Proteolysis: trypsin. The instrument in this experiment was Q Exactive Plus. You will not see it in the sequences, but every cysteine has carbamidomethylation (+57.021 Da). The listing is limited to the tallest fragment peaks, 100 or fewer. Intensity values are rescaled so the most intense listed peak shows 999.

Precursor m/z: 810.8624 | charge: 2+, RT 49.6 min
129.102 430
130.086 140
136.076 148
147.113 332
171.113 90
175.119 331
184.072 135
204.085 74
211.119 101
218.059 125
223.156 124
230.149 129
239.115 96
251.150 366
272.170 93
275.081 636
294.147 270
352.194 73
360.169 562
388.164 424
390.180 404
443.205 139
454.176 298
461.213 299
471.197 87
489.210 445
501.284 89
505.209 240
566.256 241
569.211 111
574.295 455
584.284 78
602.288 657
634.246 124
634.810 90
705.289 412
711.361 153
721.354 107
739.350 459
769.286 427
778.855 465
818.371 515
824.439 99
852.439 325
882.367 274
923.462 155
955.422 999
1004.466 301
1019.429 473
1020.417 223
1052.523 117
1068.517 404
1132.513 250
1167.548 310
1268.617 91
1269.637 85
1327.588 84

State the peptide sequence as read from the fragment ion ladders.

The 2+ precursor ion, m/z 810.8624, has neutral mass 1619.710 Da.

y series (read from the C-terminus; start 19.018, water plus a proton):
y1 147.113: +128.095 = K
y2 294.147: +147.034 = M(+15.99)
y3 454.176: +160.029 = C(+57.02)
y4 569.211: +115.035 = D
y6 769.286: +200.075 = a gap that fits A + E (order open)
y7 882.367: +113.081 = L/I
y8 1019.429: +137.062 = H
y9 1132.513: +113.084 = L/I
From the final y ion to the full peptide (MH+): 488.20 = unidentified residues

For the b series, read from the N-terminus and start from a proton (1.007):
b 489.210: +488.203 = unidentified residues
b 602.288: +113.078 = L/I
b 739.350: +137.062 = H
b 852.439: +113.089 = L/I
b 923.462: +71.023 = A
b 1052.523: +129.061 = E
b 1167.548: +115.025 = D
b 1327.588: +160.040 = C(+57.02)
Difference between MH+ less water and the last b ion: 275.12 = a gap that fits F + Q, or K + M(+15.99) (order open)

Result: <488.203>LHLAEDCM(+15.99)K, incomplete where a mass is shown. Read L as L or I.

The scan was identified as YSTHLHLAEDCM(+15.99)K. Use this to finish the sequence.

YSTH accounts for the 488.203 gap (calc. 488.202).
Whole peptide: calculated 1619.707 Da, measured 1619.710.

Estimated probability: 0.99
What each peak is:
129.102,y1-H2O
130.086,y1-NH3
136.076,Y immonium
147.113,y1
230.149,y2-CH4SO
294.147,y2
390.180,y3-CH4SO
454.176,y3
461.213,a4
471.197,b4-H2O
489.210,b4
505.209,y4-CH4SO
569.211,y4
574.295,a5
584.284,b10++
602.288,b5
705.289,y6-CH4SO
711.361,a6
721.354,b6-H2O
739.350,b6
769.286,y6
818.371,y7-CH4SO
824.439,a7
852.439,b7
882.367,y7
923.462,b8
1019.429,y8
1052.523,b9
1068.517,y9-CH4SO
1132.513,y9
1167.548,b10
1327.588,b11